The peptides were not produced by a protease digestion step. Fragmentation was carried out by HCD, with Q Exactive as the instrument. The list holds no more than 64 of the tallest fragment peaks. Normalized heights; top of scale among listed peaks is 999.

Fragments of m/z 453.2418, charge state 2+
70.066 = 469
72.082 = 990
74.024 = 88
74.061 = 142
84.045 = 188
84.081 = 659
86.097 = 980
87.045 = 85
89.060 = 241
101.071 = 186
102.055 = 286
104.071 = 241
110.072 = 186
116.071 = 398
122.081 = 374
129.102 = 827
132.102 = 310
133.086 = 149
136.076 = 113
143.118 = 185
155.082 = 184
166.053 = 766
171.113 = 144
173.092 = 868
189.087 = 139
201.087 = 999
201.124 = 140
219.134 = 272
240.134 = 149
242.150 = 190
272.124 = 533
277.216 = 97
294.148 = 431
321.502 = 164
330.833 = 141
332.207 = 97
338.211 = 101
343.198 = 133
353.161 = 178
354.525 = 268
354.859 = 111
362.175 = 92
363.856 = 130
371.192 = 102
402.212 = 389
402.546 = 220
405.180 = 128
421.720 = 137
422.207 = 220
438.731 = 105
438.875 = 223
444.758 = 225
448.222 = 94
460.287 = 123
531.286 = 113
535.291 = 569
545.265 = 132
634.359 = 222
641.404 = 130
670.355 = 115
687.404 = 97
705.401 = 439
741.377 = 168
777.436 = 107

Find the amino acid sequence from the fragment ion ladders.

From precursor m/z 453.2418 and charge 2+, the neutral mass comes to 904.469 Da.

Beginning at water plus a proton (19.018), read the y ions from the C-terminus:
y1 166.053: +147.035 = M(+15.99)
y2 294.148: +128.095 = K
y3 422.207: +128.059 = Q
y4 535.291: +113.084 = L/I
y5 634.359: +99.068 = V
y6 705.401: +71.042 = A
Beyond the last y ion, up to the whole peptide (MH+): 200.08 = a gap (could be A + E, or C + P, in either order)

Start at 1.007 (a proton) and follow the b series from the N-terminus:
b2 201.087: +200.080 = a gap (could be A + E, or C + P, in either order)
b3 272.124: +71.037 = A
b4 371.192: +99.068 = V

These singly charged ions give only part of the sequence: [200.080 Da]AVLQKM(+15.99). L = Leu or Ile.

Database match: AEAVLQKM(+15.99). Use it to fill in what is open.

AE accounts for the 200.080 gap (calc. 200.080).
Whole peptide: calculated 904.469 Da, measured 904.469.

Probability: 0.99
Assignments: {"imm V": 72.08, "imm E-H2O": 84.05, "imm K-NH3": 84.08, "imm L/I": 86.10, "imm Q": 101.07, "imm E": 102.06, "internal-AV-CO": 143.12, "y1": 166.05, "internal-AV": 171.11, "a2": 173.09, "b2": 201.09, "internal-LQ": 242.15, "b3": 272.12, "y2": 294.15, "a4": 343.20, "b4": 371.19, "y3-NH3": 405.18, "y3": 422.21, "y4": 535.29, "y5": 634.36, "y6": 705.40}